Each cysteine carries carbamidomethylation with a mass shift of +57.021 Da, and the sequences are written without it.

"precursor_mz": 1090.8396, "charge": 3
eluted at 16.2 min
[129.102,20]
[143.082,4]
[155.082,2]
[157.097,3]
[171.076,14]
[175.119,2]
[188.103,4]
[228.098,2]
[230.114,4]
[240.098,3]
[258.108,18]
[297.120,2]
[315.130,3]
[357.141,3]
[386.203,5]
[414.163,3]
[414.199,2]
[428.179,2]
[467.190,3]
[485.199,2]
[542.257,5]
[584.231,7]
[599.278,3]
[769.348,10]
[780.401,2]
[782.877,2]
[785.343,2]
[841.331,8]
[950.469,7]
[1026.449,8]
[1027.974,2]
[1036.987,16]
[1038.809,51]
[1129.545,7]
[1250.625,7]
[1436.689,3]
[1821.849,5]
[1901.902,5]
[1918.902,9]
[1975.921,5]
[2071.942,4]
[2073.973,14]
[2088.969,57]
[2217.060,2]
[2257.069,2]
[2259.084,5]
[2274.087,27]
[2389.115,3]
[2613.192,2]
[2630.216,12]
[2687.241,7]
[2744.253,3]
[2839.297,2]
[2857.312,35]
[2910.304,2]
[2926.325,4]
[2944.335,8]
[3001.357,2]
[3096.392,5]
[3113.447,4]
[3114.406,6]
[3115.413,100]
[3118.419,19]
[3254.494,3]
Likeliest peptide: GVP[Oxidation]GSP[Oxidation]GGPGSDGKP[Oxidation]GPP[Oxidation]GSQGESGRP[Oxidation]GPP[Oxidation]GPSGPR (prob. 60%) or GVP[Oxidation]GSP[Oxidation]GGP[Oxidation]GSDGKPGPP[Oxidation]GSQGESGRP[Oxidation]GPPGPSGP[Oxidation]R (prob. 5%)
Too few site-determining ions to place the modification firmly.
Precursor neutral mass: 3269.497 Da
Ion assignments, taking the likeliest candidate: 129.102 = a(2)+ | 143.082 = int(P[Oxidation]G-CO) | 155.082 = int(GP) | 157.097 = b(2)+ | 171.076 = int(P[Oxidation]G) | 175.119 = y(1)+ | 228.098 = int(P[Oxidation]GG) | 240.098 = int(P[Oxidation]GS-H2O) | 258.108 = int(P[Oxidation]GS) | 297.120 = int(QGE-H2O) | 315.130 = int(QGE) | 357.141 = int(PGSD) | 386.203 = a(5)+ | 414.163 = int(PGSDG) | 414.199 = b(5)+ | 428.179 = int(P[Oxidation]GSP[Oxidation]G) | 485.199 = int(P[Oxidation]GSP[Oxidation]GG) | 542.257 = int(PGSDGK) | 780.401 = y(8)+ | 782.877 = y(16)++ | 950.469 = y(10)+ | 1038.809 = y(34)+++ | 1250.625 = y(13)+ | 1436.689 = y(15)+ | 1821.849 = y(19)+ | 1918.902 = y(20)+ | 1975.921 = y(21)+ | 2071.942 = y(22)-NH3+ | 2088.969 = y(22)+ | 2217.060 = y(23)+ | 2257.069 = y(24)-NH3+ | 2274.087 = y(24)+ | 2389.115 = y(25)+ | 2613.192 = y(28)-NH3+ | 2630.216 = y(28)+ | 2687.241 = y(29)+ | 2744.253 = y(30)+ | 2839.297 = y(31)-H2O+ | 2857.312 = y(31)+ | 2926.325 = y(32)-H2O+ | 2944.335 = y(32)+ | 3001.357 = y(33)+ | 3096.392 = b(35)+ | 3114.406 = y(34)+

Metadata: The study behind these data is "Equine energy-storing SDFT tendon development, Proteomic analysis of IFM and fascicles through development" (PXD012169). The sample was obtained from Equus caballus. Recorded for this sample: material: superficial digital flexor tendon fascicles; time: 1-2 years. The proteins had been digested by trypsin. Measurements were performed with Q Exactive as the instrument.